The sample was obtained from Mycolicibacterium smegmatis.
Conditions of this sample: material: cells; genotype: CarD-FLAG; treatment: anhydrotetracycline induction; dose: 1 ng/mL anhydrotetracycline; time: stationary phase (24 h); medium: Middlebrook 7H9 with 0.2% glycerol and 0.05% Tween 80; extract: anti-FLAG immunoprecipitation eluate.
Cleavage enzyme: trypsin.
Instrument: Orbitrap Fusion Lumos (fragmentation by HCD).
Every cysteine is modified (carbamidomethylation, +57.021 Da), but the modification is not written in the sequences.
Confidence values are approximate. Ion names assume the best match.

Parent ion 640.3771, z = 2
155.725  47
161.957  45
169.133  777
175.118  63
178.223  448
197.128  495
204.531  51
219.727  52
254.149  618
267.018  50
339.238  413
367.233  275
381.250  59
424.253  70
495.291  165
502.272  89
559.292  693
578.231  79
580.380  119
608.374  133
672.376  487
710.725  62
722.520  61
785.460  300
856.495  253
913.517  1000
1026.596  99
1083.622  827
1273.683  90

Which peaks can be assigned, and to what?
175.12 (y1); 502.27 (y5); 559.29 (y6); 672.38 (y7); 785.46 (y8); 856.50 (y9); 913.52 (y10); 1026.60 (y11); 1083.62 (y12); 197.13 (b2); 254.15 (b3); 367.23 (b4); 424.25 (b5); 495.29 (b6); 608.37 (b7); 169.13 (a2); 339.24 (a4); 580.38 (a7)

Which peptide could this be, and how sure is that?
* PVGIGALIGGVGNR - very high